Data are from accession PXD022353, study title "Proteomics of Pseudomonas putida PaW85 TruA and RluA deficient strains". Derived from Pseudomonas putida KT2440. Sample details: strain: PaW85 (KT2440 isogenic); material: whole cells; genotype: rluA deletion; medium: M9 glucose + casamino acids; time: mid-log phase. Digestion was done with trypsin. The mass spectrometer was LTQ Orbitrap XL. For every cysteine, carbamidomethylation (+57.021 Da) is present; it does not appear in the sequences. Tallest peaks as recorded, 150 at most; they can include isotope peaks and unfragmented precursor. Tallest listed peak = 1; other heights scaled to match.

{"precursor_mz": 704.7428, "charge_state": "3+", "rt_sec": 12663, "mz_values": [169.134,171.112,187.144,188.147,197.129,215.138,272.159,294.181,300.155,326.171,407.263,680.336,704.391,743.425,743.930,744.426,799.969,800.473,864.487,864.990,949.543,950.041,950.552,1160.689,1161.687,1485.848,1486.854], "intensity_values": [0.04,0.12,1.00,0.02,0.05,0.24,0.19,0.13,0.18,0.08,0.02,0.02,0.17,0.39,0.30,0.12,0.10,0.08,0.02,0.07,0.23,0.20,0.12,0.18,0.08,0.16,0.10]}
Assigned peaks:
- 294.181: y2
- 407.263: y3
- 1160.689: y10
- 1485.848: y13
- 743.425: y13²⁺
- 799.969: y14²⁺
- 864.487: y15²⁺
- 949.543: y17²⁺
- 215.138: b2
- 272.159: b3
- 197.129: b2-H2O
- 187.144: a2
- 171.112: internal LG
- 300.155: internal GLE
- 326.171: internal PVE
- 188.147: a2 13C
- 743.930: y13²⁺ 13C
- 744.426: y13²⁺ 13C2
- 800.473: y14²⁺ 13C
- 950.041: y17²⁺ 13C
- 1161.687: y10 13C
- 1486.854: y13 13C
What it could be:
* TLGLELPVEPVKGQMILFK	75%
* TLGIELPVEPVKGQMILFK	10%
Measured neutral mass: 2111.207 Da